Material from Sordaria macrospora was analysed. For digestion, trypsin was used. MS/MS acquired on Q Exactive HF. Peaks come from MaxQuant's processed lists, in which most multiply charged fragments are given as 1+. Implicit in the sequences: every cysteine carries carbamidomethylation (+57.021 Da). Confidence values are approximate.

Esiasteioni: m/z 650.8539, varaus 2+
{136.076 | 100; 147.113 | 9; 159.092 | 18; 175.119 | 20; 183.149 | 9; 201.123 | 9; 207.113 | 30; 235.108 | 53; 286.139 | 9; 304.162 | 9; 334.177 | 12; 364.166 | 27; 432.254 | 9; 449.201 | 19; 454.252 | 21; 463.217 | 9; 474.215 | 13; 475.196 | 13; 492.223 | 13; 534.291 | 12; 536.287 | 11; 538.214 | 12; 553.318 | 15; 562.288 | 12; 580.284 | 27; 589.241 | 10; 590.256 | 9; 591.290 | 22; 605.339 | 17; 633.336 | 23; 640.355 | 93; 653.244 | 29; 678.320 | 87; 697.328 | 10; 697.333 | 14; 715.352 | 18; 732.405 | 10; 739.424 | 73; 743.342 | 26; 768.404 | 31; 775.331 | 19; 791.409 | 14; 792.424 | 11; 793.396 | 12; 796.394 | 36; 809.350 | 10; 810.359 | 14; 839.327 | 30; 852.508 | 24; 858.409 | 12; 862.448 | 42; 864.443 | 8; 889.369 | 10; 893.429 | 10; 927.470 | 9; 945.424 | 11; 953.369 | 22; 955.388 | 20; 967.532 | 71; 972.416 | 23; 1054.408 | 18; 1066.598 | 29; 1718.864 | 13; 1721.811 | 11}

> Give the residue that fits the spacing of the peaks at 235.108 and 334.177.
Observed difference: 99.069. Matching residue: valine (V). Residue mass: 99.068.

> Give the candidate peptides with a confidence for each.
YAVDLVSVAAHR
Match confidence: 99%

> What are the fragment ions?
y1: 175.119
y4: 454.252
y5: 553.318
y6: 640.355
y7: 739.424
y8: 852.508
y9: 967.532
y10: 1066.598
b2: 235.108
b3: 334.177
b4: 449.201
b5: 562.288
a2: 207.113
a5: 534.291
AVD internal: 286.139
Imm-Y: 136.076

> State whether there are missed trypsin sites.
No.

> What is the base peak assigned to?
The m/z 136.076 peak is Imm-Y, meaning the immonium ion of tyrosine.

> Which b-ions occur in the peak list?
b2, b3, b4 and b5.

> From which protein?
Uncharacterized protein (SMACR_05894, A0A8S8ZXQ6), residues 303 to 314.